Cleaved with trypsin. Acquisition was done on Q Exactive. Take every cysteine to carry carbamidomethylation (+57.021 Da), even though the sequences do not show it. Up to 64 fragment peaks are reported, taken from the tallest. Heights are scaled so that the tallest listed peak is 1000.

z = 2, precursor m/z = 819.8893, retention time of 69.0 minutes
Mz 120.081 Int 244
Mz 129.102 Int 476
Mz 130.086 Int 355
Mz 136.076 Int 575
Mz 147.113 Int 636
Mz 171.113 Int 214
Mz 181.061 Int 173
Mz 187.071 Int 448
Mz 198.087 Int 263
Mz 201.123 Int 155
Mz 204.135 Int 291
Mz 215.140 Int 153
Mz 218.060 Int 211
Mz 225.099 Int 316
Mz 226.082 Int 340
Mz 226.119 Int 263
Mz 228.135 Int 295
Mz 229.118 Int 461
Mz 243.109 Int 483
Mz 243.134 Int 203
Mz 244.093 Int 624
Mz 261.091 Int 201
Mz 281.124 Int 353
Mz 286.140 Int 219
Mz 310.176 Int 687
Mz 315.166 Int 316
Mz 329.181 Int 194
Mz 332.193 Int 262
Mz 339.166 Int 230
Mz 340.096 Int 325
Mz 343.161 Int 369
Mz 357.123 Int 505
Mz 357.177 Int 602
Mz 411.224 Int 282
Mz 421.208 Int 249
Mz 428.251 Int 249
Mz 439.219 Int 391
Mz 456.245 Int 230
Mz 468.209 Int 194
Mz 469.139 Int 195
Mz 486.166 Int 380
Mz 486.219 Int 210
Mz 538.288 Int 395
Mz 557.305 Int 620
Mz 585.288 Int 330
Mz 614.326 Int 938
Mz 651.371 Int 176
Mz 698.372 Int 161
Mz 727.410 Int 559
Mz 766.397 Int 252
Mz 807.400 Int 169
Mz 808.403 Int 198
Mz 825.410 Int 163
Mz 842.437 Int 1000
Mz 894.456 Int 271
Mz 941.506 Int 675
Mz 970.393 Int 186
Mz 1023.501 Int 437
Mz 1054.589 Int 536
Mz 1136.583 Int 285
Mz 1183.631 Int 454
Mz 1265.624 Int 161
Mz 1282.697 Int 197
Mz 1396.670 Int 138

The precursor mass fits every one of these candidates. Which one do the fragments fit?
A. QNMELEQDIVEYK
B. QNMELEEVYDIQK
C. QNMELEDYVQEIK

The peptide is QNMELEQDIVEYK (A).

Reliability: 0.99
Explained peaks:
- 147.11: y1
- 310.18: y2
- 439.22: y3
- 538.29: y4
- 651.37: y5
- 766.40: y6
- 894.46: y7
- 1023.50: y8
- 1136.58: y9
- 1265.62: y10
- 1396.67: y11
- 243.11: b2
- 129.10: y1-H2O
- 130.09: y1-NH3
- 421.21: y3-H2O
- 225.10: b2-H2O
- 226.08: b2-NH3
- 357.12: b3-NH3
- 486.17: b4-NH3
- 970.39: b8-H2O
- 486.22: internal-LEQD
- 136.08: imm Y
Looks chimeric with: LGGEVELVDLGPQQGK (2+, m/z 819.94): b2 171.11, y2 204.14, b3 228.14, y3 332.19, b4 357.18, b5 456.25, y5 557.31, b6 585.29, y6 614.33, b7 698.37, y7 727.41, y8 842.44, y9 941.51, y10 1054.59, y11 1183.63, y12 1282.70